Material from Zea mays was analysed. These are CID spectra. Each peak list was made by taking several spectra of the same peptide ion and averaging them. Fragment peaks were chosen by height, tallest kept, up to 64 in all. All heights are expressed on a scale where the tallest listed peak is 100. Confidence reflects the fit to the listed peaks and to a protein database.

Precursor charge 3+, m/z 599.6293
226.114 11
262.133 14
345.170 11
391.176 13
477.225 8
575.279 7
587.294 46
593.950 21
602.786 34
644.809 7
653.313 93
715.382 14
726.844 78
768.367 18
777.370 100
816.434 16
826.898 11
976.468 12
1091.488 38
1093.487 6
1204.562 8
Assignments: b3-H2O at 226.114 | y2 at 262.133 | b4 at 345.170 | y3 at 391.176 | int FTID at 477.225 | b6-H2O at 575.279 | y5 at 587.294 | parent-NH3+++ at 593.950 | y10++ at 602.786 | y11-NH3++ at 644.809 | y11++ at 653.313 | y6 at 715.382 | y12++ at 726.844 | b14++ at 768.367 | y13++ at 777.370 | y7 at 816.434 | y14++ at 826.898 | y8 at 976.468 | y9 at 1091.488 | y10 at 1204.562
Suggested sequence: GSVTFTIDC[Carbamidomethyl]TKPVEDK
Estimated probability: 0.99
Modifications: carbamidomethylation on C9; Explained intensity: 99%; Backbone bonds with an ion: 12 of 15; Residues the ladder does not order: G1-S2, P12-V13, D15-K16